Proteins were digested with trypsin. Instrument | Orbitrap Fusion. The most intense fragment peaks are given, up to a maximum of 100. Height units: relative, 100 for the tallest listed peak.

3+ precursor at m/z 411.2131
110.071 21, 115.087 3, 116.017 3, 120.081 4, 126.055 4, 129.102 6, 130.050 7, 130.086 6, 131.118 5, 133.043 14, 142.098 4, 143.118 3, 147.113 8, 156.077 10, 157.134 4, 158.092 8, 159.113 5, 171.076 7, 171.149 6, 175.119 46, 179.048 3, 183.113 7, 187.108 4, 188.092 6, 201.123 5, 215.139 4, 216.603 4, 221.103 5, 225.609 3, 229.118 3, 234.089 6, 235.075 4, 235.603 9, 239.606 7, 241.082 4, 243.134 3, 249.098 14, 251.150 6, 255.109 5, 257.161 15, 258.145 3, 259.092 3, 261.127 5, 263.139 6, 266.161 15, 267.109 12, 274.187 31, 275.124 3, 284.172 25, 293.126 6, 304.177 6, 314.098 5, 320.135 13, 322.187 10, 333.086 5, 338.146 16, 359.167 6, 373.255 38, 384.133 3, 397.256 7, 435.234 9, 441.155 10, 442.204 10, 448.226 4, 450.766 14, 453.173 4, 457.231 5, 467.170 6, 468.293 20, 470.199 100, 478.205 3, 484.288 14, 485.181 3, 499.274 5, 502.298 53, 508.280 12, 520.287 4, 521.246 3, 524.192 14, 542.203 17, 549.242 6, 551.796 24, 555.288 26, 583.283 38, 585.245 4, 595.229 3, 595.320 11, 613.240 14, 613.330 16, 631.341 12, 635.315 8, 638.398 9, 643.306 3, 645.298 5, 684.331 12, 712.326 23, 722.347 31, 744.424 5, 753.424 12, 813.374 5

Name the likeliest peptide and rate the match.
- ESDRLEEVVR, firm, 99%

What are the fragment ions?
y1-NH3 at 158.092; y1 at 175.119; internal EV-CO at 201.123; internal LE-CO at 215.139; internal EV at 229.118; b4-H2O²⁺ at 235.603; internal EE-H2O at 241.082; internal LE at 243.134; y2-NH3 at 257.161; internal EE at 259.092; y2 at 274.187; b3-H2O at 314.098; internal SDR at 359.167; y3 at 373.255; y7²⁺ at 450.766; internal EEVV at 457.231; b4-H2O at 470.199; y4-H2O at 484.288; y8-H2O²⁺ at 499.274; y4 at 502.298; y8²⁺ at 508.280; y9²⁺ at 551.796; b5-H2O at 583.283; y5-H2O at 613.330; y5 at 631.341; b6-H2O at 712.326; y6 at 744.424

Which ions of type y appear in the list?
y1, y2, y3, y4, y5, y6, y7, y8 and y9.

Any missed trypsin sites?
Missed after R4; count 1.